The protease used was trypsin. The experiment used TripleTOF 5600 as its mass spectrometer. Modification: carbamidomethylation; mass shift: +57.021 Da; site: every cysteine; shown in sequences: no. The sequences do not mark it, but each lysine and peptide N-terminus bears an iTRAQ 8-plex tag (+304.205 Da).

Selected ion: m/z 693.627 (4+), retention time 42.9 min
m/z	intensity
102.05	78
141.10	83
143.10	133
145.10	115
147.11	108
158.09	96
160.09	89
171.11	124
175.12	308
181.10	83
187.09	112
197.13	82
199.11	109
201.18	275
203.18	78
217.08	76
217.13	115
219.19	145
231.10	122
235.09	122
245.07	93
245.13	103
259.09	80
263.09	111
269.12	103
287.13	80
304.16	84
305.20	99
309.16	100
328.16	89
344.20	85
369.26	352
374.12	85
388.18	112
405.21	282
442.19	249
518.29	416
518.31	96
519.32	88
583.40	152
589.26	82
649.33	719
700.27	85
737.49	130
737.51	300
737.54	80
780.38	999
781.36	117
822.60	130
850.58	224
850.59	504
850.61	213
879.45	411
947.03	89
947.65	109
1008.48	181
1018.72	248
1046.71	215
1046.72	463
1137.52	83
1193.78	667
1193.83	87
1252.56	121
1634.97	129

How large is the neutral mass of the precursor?
2770.479 Da, i.e. (m/z − 1.00728) × 4.

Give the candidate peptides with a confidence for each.
KLPVFPTQDEEVMMLTER (secure, 99%)

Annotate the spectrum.
y6 780.38, y5 649.33, b5 1193.78, b2 850.59, b4 1046.72, y4 518.29, y7 879.45, b1^2 369.26, y1 175.12, b1 737.51, y3 405.21, internal-PTQD 442.19, a4 1018.72, y8 1008.48, a2 822.60, b9 1634.97, internal-MM-CO 235.09, internal-TE 231.10, y10 1252.56, internal-FP-CO 217.13, y3-NH3 388.18, internal-MM 263.09, internal-PT 199.11, b3 947.65, internal-FP 245.13, y1-NH3 158.09, b11^2 947.03, internal-PVF 344.20, internal-PTQDEE 700.27, internal-DEE 374.12, y2 304.16, internal-PT-H2O 181.10, y9 1137.52, internal-PV 197.13, y2-NH3 287.13, internal-EE 259.09